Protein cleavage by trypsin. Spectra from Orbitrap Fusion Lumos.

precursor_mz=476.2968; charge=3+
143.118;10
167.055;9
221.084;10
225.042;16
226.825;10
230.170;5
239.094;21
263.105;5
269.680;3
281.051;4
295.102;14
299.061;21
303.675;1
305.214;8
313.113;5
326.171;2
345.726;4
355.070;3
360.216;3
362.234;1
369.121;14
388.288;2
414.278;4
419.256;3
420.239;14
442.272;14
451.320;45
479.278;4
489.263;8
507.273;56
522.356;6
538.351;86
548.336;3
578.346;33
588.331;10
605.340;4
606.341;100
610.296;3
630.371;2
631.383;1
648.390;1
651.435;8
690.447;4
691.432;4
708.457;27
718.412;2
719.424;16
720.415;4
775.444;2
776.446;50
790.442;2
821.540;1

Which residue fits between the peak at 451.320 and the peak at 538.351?
Between the peaks lies a gap of 87.031, matching serine (S), for which the residue mass is 87.032.

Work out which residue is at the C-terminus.
Lysine, K.

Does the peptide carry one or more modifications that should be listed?
Yes, it carries a TMTpro tag on the N-terminus and a TMTpro tag on K8.

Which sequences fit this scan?
(tmtpro)-DSVIGLSK(tmtpro), 0.99

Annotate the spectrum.
ion	m/z
b3	606.34
y2	538.35
b2	507.27
b5	776.45
y1	451.32
a3	578.35
y4	708.46
b4	719.42
b1	420.24
b3-18	588.33
b2-18	489.26
tag ion	305.21
y3	651.44
y4-18(2+)	345.73
y4-17	691.43
a2	479.28
y4-18	690.45
y2(2+)	269.68
y5	821.54

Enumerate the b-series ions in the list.
b1, b2, b3, b4 and b5.

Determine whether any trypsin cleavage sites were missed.
No site was missed.